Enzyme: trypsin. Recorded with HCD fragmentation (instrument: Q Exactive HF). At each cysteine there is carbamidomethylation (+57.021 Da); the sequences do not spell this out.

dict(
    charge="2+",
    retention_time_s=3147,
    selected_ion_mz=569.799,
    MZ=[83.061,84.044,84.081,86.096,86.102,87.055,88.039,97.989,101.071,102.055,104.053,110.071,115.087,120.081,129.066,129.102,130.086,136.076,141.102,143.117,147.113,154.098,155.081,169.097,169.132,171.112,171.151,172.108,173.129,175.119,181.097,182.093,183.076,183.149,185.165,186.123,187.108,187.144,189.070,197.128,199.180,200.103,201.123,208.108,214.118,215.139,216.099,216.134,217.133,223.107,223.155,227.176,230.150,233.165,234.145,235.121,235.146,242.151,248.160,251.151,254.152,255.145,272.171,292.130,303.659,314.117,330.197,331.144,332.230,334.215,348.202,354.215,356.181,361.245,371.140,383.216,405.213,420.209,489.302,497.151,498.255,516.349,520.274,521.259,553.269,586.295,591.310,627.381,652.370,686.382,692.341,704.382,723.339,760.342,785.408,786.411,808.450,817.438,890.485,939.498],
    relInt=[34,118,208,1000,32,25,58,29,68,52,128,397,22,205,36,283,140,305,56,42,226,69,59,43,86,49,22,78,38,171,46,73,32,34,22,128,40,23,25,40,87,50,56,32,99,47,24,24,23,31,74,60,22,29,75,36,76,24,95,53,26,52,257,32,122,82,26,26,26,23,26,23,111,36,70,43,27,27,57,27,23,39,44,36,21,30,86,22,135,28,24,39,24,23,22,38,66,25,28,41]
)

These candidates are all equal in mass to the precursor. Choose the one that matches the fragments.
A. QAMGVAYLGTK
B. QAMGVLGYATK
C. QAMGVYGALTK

C. Matching b and y ions: 7 for A, 7 for B and 9 for C.

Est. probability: 0.99
Assignments: Q-NH3 immonium = 84.04, K-NH3 immonium = 84.08, L/I immonium = 86.10, a1 = 101.07, M immonium = 104.05, y1-H2O = 129.10, y1-NH3 = 130.09, Y immonium = 136.08, y1 = 147.11, a2 = 172.11, b2-H2O = 182.09, b2-NH3 = 183.08, b2 = 200.10, y2-H2O = 230.15, int(GAL) = 242.15, y2 = 248.16, int(YGA) = 292.13, b3-NH3 = 314.12, b3 = 331.14, y3 = 361.25, b4-NH3 = 371.14, int(YGAL) = 405.21, y5 = 489.30, y6 = 652.37, b8-H2O = 760.34, y8 = 808.45, y9 = 939.50